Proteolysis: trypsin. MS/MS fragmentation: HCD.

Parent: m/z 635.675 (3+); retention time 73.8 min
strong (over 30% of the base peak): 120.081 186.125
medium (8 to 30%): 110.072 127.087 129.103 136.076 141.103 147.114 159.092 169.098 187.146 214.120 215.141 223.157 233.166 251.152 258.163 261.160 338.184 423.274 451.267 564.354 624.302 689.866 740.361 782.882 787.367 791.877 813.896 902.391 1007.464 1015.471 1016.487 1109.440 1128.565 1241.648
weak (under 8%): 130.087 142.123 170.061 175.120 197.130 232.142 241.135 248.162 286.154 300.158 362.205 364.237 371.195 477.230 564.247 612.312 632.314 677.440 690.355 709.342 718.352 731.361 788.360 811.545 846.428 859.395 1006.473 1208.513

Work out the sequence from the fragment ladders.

The uncharged mass of the precursor at m/z 635.675 (3+) is 1904.003 Da.

y series | from C-terminus | start H2O + H+ (19.018):
y1 147.114: +128.096 = K
y2 248.162: +101.048 = T
y3 362.205: +114.043 = N
y4 477.230: +115.025 = D
y5 624.302: +147.072 = F
y6 787.367: +163.065 = Y
y7 902.391: +115.024 = D
y8 1015.471: +113.080 = L/I
y9 1128.565: +113.094 = L/I
y10 1241.648: +113.083 = L/I
What is left from the last y ion to MH+: 663.36 = a stretch of undetermined residues

These singly charged ions give only part of the sequence: (663.36 Da)LLLDYFDNTK. I and L are not distinguished.

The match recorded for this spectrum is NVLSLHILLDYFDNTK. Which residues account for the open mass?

Gap 663.36 -> NVLSLH (663.370)
The peptide's calculated mass is 1904.004 Da.

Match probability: 99%
Labelled peaks: immonium H (110.07), immonium F (120.08), y1-H2O (129.10), y1-NH3 (130.09), immonium Y (136.08), y1 (147.11), a2 (186.13), b2 (214.12), int LH-CO (223.16), y2 (248.16), int LH (251.15), int SLH (338.18), y3 (362.21), int LHI (364.24), int LSLH (451.27), y4 (477.23), y5 (624.30), y6 (787.37), y7 (902.39), y8 (1015.47), y9 (1128.57), y10 (1241.65)